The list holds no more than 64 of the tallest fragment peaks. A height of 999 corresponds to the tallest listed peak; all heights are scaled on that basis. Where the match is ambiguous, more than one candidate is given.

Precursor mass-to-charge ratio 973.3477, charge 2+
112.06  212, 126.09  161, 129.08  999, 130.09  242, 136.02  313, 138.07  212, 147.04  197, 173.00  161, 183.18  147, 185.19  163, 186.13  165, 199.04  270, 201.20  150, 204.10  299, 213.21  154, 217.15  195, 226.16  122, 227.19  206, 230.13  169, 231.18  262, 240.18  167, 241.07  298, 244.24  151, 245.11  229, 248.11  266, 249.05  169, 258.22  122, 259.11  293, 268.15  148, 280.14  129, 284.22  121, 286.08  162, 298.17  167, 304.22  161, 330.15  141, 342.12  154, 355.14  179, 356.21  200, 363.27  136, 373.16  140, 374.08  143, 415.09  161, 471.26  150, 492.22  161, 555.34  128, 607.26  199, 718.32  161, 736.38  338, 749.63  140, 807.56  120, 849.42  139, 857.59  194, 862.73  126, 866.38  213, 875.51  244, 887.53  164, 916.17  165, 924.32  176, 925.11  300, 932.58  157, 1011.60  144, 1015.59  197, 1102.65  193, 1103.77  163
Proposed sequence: ESSES(ph)TNTT(ph)IEDEDTK 0.15 / ESSEST(ph)NTT(ph)IEDEDTK 0.15 / ESS(ph)ESTNTT(ph)IEDEDTK 0.10 / ESSES(ph)TNT(ph)TIEDEDTK 0.10
These differ only in where the modification sits.
Precursor neutral mass: 1944.681 Da
Identified fragments for the first candidate: 129.08 y_1-H2O, 147.04 y_1, 199.04 b_2-H2O, 217.15 b_2, 230.13 y_2-H2O, 231.18 y_2-NH3, 248.11 y_2, 286.08 b_3-H2O, 304.22 b_3, 363.27 y_3, 415.09 b_4-H2O, 492.22 y_4, 607.26 y_5, 718.32 y_6-H2O, 736.38 y_6, 849.42 y_7, 916.17 b_8, 924.32 precursor-H3PO4++

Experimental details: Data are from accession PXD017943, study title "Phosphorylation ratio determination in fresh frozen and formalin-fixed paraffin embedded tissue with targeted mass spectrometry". In terms of species, the sample is from Homo sapiens. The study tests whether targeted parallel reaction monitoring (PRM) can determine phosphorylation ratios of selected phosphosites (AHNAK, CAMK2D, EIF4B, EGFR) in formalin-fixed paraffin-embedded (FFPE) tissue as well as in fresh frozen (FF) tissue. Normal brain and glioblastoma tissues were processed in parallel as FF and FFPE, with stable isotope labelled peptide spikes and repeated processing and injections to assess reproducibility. Sample conditions: material: fresh frozen brain tissue; clinical group: normal brain. Analysis was carried out on Orbitrap Fusion Lumos. Low-resolution MS/MS; allow 0.5 m/z on fragment masses.